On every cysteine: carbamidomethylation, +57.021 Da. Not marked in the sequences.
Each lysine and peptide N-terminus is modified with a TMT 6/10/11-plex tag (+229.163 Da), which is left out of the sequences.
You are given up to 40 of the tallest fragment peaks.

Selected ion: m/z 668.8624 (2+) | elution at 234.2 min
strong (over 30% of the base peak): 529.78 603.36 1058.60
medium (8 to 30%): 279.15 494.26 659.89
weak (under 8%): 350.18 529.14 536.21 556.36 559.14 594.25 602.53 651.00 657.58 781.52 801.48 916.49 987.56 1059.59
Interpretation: ISEIEDAAFL
Probability correct: 99%
PTMs: only the fixed ones; Molecular formula: C58[13C]4H98N11[15N]O20; Theoretical neutral mass: 1335.7125 Da; Error: -1.7 ppm; Intensity explained: 32%; Order not shown by the fragments: I1-E5, F9-L10
Identified fragments:
1058.60: b8
659.89: p-H2O^2
279.15: y2
987.56: b7
1059.59: b8+i
801.48: b5
916.49: b6
350.18: y3

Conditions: Organism of origin: Rattus norvegicus. Sample details: strain: Han Wistar (RjHan:WI); time: 12 weeks on diet; diet: CDAA and CSAA animals mixed in one TMT plex. The protease used was trypsin. Tandem mass spectra were obtained on Orbitrap Fusion Lumos by means of CID fragmentation. Fragment m/z values are accurate only to about 0.5.